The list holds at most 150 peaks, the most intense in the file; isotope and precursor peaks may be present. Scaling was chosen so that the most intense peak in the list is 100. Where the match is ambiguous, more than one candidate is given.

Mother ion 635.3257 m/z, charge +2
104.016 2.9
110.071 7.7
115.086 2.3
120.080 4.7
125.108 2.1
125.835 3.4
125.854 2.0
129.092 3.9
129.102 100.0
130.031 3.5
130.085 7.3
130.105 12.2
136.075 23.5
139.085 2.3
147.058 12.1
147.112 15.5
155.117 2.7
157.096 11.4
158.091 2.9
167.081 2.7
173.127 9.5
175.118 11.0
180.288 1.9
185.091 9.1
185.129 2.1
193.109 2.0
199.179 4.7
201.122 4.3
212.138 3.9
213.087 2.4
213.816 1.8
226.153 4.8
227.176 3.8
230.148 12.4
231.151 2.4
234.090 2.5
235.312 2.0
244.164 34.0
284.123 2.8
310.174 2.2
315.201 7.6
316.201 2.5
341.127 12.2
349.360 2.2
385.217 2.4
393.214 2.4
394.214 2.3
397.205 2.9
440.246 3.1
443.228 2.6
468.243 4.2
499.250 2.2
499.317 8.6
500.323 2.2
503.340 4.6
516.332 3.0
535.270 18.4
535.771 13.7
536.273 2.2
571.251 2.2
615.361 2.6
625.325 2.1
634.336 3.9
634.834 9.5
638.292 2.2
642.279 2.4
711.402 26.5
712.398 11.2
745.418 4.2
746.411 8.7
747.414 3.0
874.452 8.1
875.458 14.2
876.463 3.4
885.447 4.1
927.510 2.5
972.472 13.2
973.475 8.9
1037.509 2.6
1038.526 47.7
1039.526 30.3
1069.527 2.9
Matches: {"LSPSC[+71.0371]PDALAPK": "strong"}
PTMs: propionamide on C5; Theoretical neutral mass: 1268.6435 Da; Intensity explained: 47%; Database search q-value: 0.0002; Measured neutral mass: 1268.637 Da; Residues whose order the peaks leave open: L1-S2, P6-D7, A8-L9
Explained peaks:
m/z 129.10: y1-H2O+
m/z 130.09: y1-NH3+
m/z 130.11: y1-H2O+ iso1
m/z 147.11: y1+
m/z 173.13: a2+
m/z 201.12: b2+
m/z 226.15: y2-H2O+
m/z 244.16: y2+
m/z 284.12: int PDA
m/z 315.20: y3+
m/z 316.20: y3+ iso1
m/z 397.21: int PDAL
m/z 443.23: y8++
m/z 468.24: int PDALA
m/z 499.32: y5+
m/z 500.32: y5+ iso1
m/z 535.27: y10++
m/z 535.77: y10++ iso1
m/z 536.27: y10++ iso2
m/z 638.29: b6-H2O+
m/z 711.40: y7+
m/z 885.45: y8+
m/z 972.47: y9+
m/z 973.48: y9+ iso1
m/z 1069.53: y10+

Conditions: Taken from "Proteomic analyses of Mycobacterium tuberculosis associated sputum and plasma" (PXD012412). The study's record names Mycobacterium tuberculosis and Homo sapiens. Conditions of this sample: extract: FASP tryptic digest. Cleaved with trypsin. Spectra were recorded on Q Exactive using HCD fragmentation.